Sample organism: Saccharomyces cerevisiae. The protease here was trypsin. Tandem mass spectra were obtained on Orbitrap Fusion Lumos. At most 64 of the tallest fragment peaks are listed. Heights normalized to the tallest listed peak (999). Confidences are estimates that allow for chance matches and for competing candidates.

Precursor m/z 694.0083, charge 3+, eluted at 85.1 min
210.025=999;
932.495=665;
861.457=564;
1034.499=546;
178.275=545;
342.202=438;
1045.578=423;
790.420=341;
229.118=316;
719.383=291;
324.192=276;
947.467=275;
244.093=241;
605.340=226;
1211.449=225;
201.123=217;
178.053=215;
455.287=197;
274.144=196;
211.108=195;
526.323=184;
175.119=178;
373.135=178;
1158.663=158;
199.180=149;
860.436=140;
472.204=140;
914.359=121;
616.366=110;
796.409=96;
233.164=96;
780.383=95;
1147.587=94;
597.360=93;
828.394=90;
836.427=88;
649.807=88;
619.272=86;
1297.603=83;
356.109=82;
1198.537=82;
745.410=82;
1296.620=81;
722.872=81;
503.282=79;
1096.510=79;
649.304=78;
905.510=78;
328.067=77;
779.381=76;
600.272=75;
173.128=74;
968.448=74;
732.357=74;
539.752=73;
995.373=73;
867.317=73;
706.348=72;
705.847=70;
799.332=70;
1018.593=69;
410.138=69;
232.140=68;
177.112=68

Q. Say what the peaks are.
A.
- y4, 503.282
- y5, 616.366
- y6, 745.410
- y7, 860.436
- y8, 947.467
- y9, 1034.499
- y10, 1147.587
- b2, 244.093
- b3, 373.135
- b4, 472.204
- b5, 619.272
- b6, 732.357
- b3-NH3, 356.109
- b7-H2O, 828.394

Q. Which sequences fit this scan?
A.
1) DQEVFLNSLSSDEINELK, 0.99

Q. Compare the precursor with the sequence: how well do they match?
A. Referenced to the computed m/z of 694.0075, the error is +1.1 ppm.

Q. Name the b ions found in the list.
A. b2, b3, b4, b5 and b6.

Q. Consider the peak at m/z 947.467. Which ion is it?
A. The peak at m/z 947.467 is y8: the last 8 residues (SDEINELK), charge 1+.